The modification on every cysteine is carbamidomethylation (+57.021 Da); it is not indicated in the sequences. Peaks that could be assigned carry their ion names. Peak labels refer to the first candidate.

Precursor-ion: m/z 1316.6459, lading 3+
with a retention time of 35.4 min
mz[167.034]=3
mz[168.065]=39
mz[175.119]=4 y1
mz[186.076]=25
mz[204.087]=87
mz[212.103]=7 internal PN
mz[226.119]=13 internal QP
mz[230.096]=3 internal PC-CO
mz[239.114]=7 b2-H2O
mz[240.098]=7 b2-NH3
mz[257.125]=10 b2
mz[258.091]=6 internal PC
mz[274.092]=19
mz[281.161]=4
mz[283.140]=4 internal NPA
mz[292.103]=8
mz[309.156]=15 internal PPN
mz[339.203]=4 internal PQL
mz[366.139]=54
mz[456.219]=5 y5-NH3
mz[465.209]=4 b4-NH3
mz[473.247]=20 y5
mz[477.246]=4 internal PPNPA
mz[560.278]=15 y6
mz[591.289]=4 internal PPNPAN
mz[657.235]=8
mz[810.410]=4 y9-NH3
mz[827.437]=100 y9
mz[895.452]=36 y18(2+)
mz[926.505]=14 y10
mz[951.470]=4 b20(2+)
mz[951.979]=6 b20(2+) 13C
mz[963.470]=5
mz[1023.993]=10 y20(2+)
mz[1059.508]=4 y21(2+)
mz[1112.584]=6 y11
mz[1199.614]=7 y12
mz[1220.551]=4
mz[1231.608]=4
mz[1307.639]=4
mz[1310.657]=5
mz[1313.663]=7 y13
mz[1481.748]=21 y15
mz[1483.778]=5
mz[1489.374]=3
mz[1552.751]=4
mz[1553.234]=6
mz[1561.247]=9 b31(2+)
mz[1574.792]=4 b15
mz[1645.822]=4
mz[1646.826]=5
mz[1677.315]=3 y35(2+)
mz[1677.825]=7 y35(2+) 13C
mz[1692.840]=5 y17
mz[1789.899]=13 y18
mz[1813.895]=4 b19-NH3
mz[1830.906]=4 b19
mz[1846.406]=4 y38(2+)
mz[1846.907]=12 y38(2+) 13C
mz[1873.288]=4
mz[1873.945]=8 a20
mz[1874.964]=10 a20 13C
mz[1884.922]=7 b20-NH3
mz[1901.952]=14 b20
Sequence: QQPQLPRPPTTGGSEGAGAAPCPPNPANSWVPGLSPGGSR [90%]
Error: +0.7 ppm | Matched intensity: 60% | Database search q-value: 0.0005 | Measured neutral mass: 3946.916 Da

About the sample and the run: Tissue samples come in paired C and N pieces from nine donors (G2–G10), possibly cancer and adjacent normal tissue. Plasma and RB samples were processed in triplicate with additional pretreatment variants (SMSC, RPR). Proteolysis was carried out with trypsin. How were the ions fragmented? By HCD.